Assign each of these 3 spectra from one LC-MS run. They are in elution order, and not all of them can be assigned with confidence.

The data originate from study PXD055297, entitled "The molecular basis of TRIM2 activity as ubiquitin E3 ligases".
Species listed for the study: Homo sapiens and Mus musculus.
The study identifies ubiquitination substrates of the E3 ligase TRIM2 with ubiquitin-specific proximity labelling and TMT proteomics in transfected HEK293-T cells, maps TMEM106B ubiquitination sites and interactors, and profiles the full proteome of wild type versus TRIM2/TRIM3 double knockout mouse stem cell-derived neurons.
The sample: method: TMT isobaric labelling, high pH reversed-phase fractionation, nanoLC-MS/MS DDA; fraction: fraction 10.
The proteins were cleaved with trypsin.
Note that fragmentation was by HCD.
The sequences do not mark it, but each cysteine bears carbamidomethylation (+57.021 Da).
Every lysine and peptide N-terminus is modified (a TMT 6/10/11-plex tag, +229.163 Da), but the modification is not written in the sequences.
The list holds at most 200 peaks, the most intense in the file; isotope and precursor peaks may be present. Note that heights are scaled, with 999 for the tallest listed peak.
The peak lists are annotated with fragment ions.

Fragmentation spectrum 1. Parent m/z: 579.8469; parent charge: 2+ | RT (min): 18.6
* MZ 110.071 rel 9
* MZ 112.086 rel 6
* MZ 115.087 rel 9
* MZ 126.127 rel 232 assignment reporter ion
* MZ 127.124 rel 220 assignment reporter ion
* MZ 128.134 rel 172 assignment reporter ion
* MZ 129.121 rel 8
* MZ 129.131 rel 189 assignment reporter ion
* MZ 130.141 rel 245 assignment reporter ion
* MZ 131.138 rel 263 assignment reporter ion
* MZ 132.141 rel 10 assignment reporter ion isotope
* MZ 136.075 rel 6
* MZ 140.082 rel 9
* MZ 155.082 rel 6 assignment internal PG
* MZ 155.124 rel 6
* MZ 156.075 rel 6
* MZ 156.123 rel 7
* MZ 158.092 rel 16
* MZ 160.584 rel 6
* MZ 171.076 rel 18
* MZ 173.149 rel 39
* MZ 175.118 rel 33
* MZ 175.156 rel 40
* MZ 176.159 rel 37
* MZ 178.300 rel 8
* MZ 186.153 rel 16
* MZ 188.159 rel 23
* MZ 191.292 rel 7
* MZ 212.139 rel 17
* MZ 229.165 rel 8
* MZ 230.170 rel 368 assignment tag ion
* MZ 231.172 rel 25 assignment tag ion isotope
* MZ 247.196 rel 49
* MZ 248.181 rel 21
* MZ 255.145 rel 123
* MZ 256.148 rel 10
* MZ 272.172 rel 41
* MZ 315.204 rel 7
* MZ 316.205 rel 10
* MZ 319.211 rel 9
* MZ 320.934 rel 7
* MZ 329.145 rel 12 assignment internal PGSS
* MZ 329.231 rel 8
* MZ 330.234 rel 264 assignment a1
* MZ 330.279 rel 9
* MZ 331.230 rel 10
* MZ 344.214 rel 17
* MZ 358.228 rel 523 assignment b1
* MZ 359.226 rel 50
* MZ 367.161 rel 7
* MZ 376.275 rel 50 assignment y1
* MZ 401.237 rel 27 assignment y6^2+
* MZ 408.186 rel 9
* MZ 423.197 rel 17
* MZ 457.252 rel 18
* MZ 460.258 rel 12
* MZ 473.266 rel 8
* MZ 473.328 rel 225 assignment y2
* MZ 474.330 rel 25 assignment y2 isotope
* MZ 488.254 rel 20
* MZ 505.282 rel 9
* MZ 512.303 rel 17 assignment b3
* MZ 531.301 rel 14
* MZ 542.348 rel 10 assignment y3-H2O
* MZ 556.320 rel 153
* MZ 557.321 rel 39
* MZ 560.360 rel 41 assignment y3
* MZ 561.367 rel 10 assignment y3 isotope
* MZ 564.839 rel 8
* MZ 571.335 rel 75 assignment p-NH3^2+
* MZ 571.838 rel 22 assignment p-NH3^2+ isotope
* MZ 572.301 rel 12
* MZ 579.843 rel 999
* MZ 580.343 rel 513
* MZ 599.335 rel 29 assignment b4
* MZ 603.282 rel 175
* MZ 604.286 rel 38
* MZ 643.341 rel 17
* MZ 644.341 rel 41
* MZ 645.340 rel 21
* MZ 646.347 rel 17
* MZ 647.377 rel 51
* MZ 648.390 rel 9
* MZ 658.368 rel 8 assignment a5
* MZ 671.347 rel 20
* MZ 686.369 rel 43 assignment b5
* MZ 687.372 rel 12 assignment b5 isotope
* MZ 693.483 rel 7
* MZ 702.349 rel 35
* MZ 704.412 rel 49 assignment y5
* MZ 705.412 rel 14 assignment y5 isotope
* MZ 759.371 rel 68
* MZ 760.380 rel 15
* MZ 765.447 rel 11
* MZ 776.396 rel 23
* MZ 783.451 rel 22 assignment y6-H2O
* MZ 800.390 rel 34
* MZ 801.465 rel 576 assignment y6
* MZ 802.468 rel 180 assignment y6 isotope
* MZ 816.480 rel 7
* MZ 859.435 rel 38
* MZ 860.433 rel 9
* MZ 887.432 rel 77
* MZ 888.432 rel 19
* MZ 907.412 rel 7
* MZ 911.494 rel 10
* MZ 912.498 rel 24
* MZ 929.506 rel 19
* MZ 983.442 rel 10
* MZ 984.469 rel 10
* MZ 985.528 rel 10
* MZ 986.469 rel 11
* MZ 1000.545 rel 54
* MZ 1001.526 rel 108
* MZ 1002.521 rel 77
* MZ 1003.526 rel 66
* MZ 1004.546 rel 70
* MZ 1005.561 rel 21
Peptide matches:
* QPGSSPK: 80%
Further peaks fit a co-eluting peptide: EEDVGQPR, 2+, precursor 579.80. Ions: y1 175.118, y2 272.172, y4 457.252, b2 488.254, y5 556.320, b3 603.282, y6 671.347, b4 702.349, b5 759.371, y7 800.390, b6 887.432

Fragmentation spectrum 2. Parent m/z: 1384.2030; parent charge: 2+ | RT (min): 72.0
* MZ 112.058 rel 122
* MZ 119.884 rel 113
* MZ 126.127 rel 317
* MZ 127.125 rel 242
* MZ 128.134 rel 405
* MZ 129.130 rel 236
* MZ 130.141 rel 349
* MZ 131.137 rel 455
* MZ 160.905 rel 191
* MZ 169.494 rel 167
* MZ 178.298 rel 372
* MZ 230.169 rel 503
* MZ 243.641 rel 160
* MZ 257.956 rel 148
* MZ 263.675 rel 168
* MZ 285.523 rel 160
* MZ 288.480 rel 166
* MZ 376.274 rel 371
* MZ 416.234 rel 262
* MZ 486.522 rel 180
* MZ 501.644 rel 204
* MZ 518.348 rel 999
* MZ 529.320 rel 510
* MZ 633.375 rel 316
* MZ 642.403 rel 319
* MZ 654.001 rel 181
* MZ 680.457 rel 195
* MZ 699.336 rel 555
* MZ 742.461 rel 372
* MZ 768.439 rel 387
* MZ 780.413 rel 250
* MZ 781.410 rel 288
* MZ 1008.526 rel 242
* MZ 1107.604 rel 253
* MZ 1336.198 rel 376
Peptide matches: not identified

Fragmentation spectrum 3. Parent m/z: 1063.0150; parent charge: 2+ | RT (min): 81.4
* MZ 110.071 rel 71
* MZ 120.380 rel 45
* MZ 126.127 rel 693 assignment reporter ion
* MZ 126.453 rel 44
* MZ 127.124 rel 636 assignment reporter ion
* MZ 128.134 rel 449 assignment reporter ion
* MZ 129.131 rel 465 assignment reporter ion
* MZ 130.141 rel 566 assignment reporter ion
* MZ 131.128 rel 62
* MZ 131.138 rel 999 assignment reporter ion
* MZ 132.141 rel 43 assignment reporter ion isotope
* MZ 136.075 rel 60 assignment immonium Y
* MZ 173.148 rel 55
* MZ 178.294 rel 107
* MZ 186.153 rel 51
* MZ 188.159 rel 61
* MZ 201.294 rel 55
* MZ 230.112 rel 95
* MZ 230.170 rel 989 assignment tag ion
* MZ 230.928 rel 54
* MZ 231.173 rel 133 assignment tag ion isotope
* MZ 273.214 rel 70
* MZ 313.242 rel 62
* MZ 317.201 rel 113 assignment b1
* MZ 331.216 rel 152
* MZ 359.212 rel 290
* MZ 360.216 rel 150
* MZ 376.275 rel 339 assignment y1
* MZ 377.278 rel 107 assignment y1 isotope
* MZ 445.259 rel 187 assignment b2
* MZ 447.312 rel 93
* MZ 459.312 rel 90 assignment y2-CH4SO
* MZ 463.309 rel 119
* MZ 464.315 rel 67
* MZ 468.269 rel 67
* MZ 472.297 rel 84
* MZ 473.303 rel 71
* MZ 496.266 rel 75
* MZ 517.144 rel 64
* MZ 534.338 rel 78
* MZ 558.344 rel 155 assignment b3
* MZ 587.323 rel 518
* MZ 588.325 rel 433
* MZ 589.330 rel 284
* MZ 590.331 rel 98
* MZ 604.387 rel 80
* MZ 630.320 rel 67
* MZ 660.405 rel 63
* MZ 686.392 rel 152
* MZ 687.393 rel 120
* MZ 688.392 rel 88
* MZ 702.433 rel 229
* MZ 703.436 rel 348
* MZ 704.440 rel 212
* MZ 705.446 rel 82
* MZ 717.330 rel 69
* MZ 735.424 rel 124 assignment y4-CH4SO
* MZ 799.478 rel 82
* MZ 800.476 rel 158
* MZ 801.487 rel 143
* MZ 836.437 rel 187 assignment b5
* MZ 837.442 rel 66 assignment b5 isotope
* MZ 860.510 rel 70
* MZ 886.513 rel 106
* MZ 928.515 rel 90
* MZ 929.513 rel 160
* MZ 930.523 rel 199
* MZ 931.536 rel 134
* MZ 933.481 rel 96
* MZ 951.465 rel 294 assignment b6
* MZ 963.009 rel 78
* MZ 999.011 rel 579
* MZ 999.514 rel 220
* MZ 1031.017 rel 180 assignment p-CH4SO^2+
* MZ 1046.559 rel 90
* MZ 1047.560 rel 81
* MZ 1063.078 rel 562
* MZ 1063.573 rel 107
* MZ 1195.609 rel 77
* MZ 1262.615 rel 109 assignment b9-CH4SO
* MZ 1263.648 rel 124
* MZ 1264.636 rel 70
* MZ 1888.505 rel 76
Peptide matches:
* SQLYDDLM(+15.99)DEFM(+15.99)K: 65%